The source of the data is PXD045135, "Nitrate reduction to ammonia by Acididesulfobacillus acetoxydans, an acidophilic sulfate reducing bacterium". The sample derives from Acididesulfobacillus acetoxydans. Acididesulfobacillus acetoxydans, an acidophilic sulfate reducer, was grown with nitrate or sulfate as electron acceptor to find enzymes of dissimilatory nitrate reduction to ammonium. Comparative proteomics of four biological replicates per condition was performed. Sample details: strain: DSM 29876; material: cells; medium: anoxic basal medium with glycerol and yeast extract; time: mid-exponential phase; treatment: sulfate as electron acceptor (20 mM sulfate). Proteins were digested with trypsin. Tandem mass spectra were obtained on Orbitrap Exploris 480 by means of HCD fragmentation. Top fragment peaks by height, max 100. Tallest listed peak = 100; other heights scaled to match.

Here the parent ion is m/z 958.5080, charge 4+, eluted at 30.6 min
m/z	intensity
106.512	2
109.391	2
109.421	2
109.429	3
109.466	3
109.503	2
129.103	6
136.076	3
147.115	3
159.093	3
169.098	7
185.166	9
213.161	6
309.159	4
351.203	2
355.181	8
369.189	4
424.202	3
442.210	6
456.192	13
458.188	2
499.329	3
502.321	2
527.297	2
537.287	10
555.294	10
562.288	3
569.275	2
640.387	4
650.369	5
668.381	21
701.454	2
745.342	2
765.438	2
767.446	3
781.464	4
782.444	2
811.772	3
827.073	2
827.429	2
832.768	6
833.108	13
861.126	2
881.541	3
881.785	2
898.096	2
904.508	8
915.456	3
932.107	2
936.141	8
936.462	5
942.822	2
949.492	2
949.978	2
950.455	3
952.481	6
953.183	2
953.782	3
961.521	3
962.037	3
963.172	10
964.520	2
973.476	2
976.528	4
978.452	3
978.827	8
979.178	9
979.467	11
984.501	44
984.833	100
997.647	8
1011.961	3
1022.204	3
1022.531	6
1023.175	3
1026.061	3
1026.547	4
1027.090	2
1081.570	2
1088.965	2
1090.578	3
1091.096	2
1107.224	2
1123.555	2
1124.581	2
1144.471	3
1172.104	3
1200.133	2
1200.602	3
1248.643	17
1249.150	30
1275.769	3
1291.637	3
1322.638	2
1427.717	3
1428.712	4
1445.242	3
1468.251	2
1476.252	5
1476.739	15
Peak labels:
y1-H2O	129.103
immonium Y	136.076
y1	147.115
immonium W	159.093
a2	185.166
b2	213.161
internal PPN	309.159
internal PAW	355.181
internal PAWS	442.210
internal PPNM[Oxidation]	456.192
y9++	499.329
y4	502.321
internal PAWSI	555.294
internal PAWSIL	668.381
y6	701.454
b7	767.446
y22+++	832.768
y22+++ iso1	833.108
y23+++	881.785
y16++	904.508
y17++	961.521
y26+++	984.501
y26+++ iso1	984.833
y9	997.647
y27+++	1022.204
y27+++ iso1	1022.531
y18++	1026.061
y19-NH3++	1081.570
y21++	1200.133
y22++	1248.643
y22++ iso1	1249.150
y25++	1427.717
y26++	1476.252
Proposed peptide: IVPAWSILPPNM[Oxidation]PGYQENPSGYKYDPAKAKELLK
Match confidence: highly likely, 90%
Other possibilities: none found
Monoisotopic mass: 3829.9753 Da; Precursor error: +7.2 ppm; Precursor neutral mass: 3830.003 Da